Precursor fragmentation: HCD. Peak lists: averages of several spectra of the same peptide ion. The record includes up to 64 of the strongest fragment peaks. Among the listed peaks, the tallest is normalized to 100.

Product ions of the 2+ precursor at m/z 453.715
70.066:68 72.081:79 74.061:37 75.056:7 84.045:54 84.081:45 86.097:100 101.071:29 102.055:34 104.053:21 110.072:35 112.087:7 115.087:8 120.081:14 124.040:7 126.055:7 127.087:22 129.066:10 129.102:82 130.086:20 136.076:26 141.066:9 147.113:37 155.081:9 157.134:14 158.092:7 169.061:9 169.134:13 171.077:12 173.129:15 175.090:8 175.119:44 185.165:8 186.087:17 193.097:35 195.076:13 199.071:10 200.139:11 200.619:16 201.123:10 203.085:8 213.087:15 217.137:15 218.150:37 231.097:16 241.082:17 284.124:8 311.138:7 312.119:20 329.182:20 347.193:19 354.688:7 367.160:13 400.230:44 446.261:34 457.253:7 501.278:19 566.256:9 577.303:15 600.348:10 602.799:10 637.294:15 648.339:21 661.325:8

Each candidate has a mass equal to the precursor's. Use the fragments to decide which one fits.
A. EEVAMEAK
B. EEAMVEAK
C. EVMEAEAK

B: EEAMVEAK. Ion types: b and y; matched: 4 for A, 6 for B and 3 for C.

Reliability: 0.99
Ion assignments:
* 72.081 = immonium V
* 84.045 = immonium E-H2O
* 84.081 = immonium K-NH3
* 102.055 = a(1)
* 104.053 = immonium M
* 129.102 = y(1)-H2O
* 130.086 = y(1)-NH3
* 147.113 = y(1)
* 200.139 = y(2)-H2O
* 201.123 = y(2)-NH3
* 218.150 = y(2)
* 231.097 = a(2)
* 241.082 = b(2)-H2O
* 312.119 = b(3)-H2O
* 329.182 = y(3)-H2O
* 347.193 = y(3)
* 446.261 = y(4)
* 577.303 = y(5)
* 648.339 = y(6)